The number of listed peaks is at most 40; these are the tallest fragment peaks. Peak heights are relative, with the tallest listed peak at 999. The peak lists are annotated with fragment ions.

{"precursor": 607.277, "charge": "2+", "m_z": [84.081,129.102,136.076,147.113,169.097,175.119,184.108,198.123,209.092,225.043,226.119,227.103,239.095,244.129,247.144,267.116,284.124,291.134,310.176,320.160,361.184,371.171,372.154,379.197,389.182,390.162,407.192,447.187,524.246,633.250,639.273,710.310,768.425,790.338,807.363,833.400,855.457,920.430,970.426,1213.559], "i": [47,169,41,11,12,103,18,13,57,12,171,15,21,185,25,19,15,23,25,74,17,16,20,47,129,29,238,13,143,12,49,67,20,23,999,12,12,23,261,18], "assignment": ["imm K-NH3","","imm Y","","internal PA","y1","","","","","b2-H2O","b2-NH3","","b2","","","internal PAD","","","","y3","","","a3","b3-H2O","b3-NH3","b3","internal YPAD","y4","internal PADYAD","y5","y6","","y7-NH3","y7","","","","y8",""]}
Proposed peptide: DKYPADYADR
Assignment confidence: firm
Modified residues: none; Theoretical neutral mass: 1212.5411 Da; Cleavages seen: 7 of 9; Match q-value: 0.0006; Protein: Uncharacterized protein (NVIE_016740, A0A060HS03); Protein positions: 1056-1065; Protein's organism: Nitrososphaera viennensis; Neutral mass: 1212.539 Da; Peptide ends: one end was not made by the enzyme; Order not shown by the fragments: D1-K2, A8-D9

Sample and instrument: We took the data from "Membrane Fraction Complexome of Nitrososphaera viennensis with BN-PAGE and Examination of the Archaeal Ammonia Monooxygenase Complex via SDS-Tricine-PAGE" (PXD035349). Species: Nitrososphaera viennensis EN76. Recorded for this sample: strain: EN76; material: membrane fraction; medium: freshwater medium with ammonium chloride and pyruvate; setting: continuous bioreactor culture; extract: n-dodecyl-beta-D-maltoside solubilised membrane proteins, gel bands. Digestion of the proteins employed trypsin. Acquired on Q Exactive HF. Fragments with a clear isotope pattern were recalculated as singly charged ions.